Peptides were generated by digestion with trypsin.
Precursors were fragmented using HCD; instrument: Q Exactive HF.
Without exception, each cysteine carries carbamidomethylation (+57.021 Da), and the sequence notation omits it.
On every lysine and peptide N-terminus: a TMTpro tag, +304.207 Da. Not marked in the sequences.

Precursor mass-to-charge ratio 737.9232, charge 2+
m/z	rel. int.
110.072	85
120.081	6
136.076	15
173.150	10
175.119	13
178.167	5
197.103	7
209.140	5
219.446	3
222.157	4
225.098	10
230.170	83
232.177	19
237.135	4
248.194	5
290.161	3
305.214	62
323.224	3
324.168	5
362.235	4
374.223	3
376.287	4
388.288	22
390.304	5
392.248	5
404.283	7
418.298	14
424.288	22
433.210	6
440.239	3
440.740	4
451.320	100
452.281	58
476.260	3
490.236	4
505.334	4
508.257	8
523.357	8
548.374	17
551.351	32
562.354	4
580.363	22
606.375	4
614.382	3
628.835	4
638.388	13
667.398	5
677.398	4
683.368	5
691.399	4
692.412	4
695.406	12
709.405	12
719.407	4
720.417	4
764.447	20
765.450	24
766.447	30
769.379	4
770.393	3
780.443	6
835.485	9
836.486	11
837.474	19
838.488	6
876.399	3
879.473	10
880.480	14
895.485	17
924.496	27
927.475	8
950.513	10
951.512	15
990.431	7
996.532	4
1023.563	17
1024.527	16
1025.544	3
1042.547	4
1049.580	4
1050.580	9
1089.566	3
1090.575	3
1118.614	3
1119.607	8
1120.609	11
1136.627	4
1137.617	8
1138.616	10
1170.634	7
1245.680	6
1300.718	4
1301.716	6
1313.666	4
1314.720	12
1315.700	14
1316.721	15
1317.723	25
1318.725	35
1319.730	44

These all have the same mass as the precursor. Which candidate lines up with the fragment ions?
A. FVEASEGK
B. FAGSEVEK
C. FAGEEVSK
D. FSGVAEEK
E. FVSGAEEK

FVSGAEEK, labeled E. b and y ions matched: 6 for A, 6 for B, 4 for C, 10 for D and 13 for E.

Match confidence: 99%
Peaks accounted for: 120.081 is F immonium | 305.214 is intact tag | 424.288 is a_1 | 451.320 is y_1 | 452.281 is b_1 | 523.357 is a_2 | 551.351 is b_2 | 562.354 is y_2-H2O | 580.363 is y_2 | 638.388 is b_3 | 677.398 is b_4-H2O | 691.399 is y_3-H2O | 695.406 is b_4 | 709.405 is y_3 | 766.447 is b_5 | 780.443 is y_4 | 895.485 is b_6 | 924.496 is y_6 | 996.532 is a_7 | 1023.563 is y_7 | 1024.527 is b_7